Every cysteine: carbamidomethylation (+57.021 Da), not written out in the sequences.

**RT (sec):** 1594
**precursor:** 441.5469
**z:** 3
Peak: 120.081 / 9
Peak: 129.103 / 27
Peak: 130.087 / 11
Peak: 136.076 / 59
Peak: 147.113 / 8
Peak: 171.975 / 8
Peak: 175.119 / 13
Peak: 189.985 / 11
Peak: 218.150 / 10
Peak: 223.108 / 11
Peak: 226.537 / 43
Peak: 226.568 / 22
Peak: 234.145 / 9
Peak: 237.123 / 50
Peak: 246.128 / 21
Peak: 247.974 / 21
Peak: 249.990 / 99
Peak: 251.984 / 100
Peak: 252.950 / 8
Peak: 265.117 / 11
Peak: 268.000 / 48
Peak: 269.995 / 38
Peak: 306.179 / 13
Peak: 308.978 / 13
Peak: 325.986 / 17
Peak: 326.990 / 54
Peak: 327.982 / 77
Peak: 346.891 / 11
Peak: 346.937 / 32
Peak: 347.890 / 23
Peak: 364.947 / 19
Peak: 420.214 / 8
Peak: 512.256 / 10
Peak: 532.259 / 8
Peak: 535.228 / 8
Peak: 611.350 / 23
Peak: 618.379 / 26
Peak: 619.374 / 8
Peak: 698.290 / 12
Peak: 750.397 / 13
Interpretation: KGYYIYDGESK
How sure: probable, 90%
Competing matches: n/a
Modified residues: none | Molecular formula: C61H87N13O20 | Calculated mass: 1321.6190 Da | Matched intensity: 15% | Bond coverage: 6 of 10 | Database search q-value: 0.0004 | Protein: glutamate--tRNA ligase (FOMPIDRAFT_1025810, S8DS14) | Location: 671-681 | Measured neutral mass: 1321.619 Da | Order taken from the database: K1-Y4, G8-E9
What each peak is: 129.103 [y1-H2O], 130.087 [y1-NH3], 136.076 [immonium Y], 147.113 [y1], 234.145 [y2], 420.214 [y4], 512.256 [b4], 535.228 [y5], 698.290 [y6]

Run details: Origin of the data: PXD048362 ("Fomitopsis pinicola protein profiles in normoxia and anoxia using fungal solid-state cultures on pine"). The sample originates from Fomitopsis pinicola. The digest was prepared with trypsin. Instrument: Orbitrap Exploris 480.